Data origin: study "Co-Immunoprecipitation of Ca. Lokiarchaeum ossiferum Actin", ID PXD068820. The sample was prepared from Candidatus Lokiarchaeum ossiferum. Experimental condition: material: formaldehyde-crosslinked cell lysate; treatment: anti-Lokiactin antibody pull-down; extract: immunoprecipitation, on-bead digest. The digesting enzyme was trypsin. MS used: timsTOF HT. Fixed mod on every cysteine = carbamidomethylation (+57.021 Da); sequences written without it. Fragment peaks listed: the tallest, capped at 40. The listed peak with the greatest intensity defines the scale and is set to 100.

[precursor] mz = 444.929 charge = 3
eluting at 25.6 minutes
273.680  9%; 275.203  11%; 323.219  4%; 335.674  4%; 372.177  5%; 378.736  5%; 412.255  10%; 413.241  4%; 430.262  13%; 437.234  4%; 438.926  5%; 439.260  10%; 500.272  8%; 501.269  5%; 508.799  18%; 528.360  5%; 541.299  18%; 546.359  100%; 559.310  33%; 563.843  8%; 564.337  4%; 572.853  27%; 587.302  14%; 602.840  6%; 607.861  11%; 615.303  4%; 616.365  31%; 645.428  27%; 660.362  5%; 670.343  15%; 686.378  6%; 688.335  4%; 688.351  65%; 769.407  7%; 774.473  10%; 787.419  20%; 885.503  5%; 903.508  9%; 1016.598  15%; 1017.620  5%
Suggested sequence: TSKLEEVTGLKK
Estimated probability: 99%
PTMs: none
Intensity explained: 91%
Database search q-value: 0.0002
From protein: Uncharacterized protein (NEF87_004051, A0ABY6HWK5)
Residues: 282-293
Species: Candidatus Lokiarchaeum
Order not fixed by the main ion series: T8-L10
Peak assignments:
y5+ 546.359
b6+ 688.351
b5+ 559.310
y11++ 616.365
y6+ 645.428
y10++ 572.853
b7+ 787.419
b5-H2O+ 541.299
y9++ 508.799
b6-H2O+ 670.343
y9+ 1016.598
b4+ 430.262
y2+ 275.203
y11-NH3++ 607.861
precursor-NH3+++ 439.260
b4-H2O+ 412.255
y7+ 774.473
y8+ 903.508
y5++ 273.680
int KLEE 500.272
y10-H2O++ 563.843
b7-H2O+ 769.407
y5-H2O+ 528.360
int LEE 372.177
precursor-H2O+++ 438.926
y7-H2O++ 378.736
y8-H2O+ 885.503
y10-NH3++ 564.337
b6-H2O++ 335.674
b4-NH3+ 413.241
y6++ 323.219